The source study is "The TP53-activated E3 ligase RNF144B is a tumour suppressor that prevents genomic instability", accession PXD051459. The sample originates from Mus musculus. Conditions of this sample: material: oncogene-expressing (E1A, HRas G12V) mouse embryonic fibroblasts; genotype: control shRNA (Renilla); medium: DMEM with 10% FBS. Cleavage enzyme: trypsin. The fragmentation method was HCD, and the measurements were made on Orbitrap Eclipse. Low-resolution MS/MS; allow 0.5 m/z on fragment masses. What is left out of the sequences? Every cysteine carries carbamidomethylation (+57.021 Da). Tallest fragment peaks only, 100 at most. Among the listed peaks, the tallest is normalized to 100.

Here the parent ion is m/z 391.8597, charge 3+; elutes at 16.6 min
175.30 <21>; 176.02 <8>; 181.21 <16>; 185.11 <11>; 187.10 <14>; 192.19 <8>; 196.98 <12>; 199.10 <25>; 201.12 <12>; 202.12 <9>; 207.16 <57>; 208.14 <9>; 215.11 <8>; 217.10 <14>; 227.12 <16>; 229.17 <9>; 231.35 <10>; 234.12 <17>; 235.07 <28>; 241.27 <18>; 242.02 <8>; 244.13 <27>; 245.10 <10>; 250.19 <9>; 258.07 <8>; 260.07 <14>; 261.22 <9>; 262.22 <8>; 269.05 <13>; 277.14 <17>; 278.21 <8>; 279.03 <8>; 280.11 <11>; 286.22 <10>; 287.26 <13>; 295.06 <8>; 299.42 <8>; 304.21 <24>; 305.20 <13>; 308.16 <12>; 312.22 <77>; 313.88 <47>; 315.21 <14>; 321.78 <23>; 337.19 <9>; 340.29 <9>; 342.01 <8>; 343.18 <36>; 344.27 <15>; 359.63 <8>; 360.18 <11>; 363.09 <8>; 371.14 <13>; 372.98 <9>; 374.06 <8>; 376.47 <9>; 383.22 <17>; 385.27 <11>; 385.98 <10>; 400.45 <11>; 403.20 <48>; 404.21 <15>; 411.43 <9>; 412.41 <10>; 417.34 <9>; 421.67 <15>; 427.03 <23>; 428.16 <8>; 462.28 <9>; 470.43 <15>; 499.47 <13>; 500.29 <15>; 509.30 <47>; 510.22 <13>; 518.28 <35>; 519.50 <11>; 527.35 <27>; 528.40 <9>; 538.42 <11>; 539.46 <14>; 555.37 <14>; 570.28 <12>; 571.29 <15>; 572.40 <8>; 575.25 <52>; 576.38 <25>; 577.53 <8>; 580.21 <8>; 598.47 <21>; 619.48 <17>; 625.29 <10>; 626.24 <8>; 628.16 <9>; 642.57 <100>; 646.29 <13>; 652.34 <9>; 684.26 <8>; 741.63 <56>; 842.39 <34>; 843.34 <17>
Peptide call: FSPTVSQDHR
ID confidence: 99%
Competing matches: none found
PTMs: none; Monoisotopic mass: 1172.5574 Da; Matched intensity: 30%; Bond coverage: 8 of 9; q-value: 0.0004; Source protein: E3 ubiquitin-protein ligase RNF213 (Rnf213, E9Q555); Residues: 3993-4002; Taxon: Mus musculus; Neutral mass: 1172.557 Da; Order taken from the database: Q7-D8
Explained peaks: 175.30: y1, 207.16: a2, 215.11: y5^3, 235.07: b2, 312.22: y2, 321.78: y5^2, 343.18: y9^3, 470.43: y8^2, 500.29: b9^2, 555.37: y4, 619.48: b6, 642.57: y5, 741.63: y6, 842.39: y7, 843.34: y7 isotope